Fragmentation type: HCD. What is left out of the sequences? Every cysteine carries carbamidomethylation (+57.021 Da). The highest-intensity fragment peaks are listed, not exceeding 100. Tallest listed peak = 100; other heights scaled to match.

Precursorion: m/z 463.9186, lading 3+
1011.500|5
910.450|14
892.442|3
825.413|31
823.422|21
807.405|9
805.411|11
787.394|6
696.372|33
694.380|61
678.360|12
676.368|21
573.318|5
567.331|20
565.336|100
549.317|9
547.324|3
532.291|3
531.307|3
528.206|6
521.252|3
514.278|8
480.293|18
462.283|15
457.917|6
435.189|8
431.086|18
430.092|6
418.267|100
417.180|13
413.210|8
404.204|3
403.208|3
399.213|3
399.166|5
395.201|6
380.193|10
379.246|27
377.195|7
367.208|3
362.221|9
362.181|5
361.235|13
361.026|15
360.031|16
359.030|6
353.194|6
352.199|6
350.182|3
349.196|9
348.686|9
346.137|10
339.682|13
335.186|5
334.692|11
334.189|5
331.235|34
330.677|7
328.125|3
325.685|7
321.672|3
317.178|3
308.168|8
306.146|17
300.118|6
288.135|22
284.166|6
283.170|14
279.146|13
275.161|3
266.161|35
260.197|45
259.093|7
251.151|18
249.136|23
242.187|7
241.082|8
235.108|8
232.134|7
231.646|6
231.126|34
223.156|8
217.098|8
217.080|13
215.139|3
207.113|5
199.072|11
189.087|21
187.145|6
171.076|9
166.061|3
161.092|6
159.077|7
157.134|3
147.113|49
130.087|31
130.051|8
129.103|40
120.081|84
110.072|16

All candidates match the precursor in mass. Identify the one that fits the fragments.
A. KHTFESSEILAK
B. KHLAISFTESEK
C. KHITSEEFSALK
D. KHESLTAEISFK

The answer is KHITSEEFSALK, option C.

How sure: confident
Peak annotations:
ion	m/z
y1 +K	147.113
y2 +L	260.197
y3 +A	331.235
y4 +S	418.267
y5 +F	565.336
y5^2	283.170
y6 +E	694.380
y7 +E	823.422
y8 +S	910.450
y9 +T	1011.500
b2 +KH	266.161
b3 +I	379.246
b4 +T	480.293
b5 +S	567.331
b5^2	284.166
b6 +E	696.372
b6^2	348.686
b7 +E	825.413
b7^2	413.210
y1-H2O	129.103
y1-NH3	130.087
y2-H2O	242.187
y5-H2O	547.324
y6-H2O	676.368
y7-H2O	805.411
y7-H2O^2	403.208
y8-H2O	892.442
b2-NH3	249.136
b3-H2O	361.235
b3-NH3	362.221
b4-H2O	462.283
b4-H2O^2	231.646
b5-H2O	549.317
b5-H2O^2	275.161
b6-H2O	678.360
b6-H2O^2	339.682
b7-H2O	807.405
b7-H2O^2	404.204
b9-H2O^2	521.252
p-H2O^3	457.917
internal SA	159.077
internal TS-CO	161.092
internal TS-H2O	171.076
internal IT-CO	187.145
internal TS	189.087
internal FS-CO	207.113
internal IT	215.139
internal FS-H2O	217.098
internal HI-CO	223.156
internal FS	235.108
internal EE-H2O	241.082
internal HI	251.151
internal EE	259.093
internal FSA-H2O	288.135
internal FSA	306.146
internal HIT-H2O	334.189
internal HIT	352.199
internal EFSA	435.189
H immonium	110.072
F immonium	120.081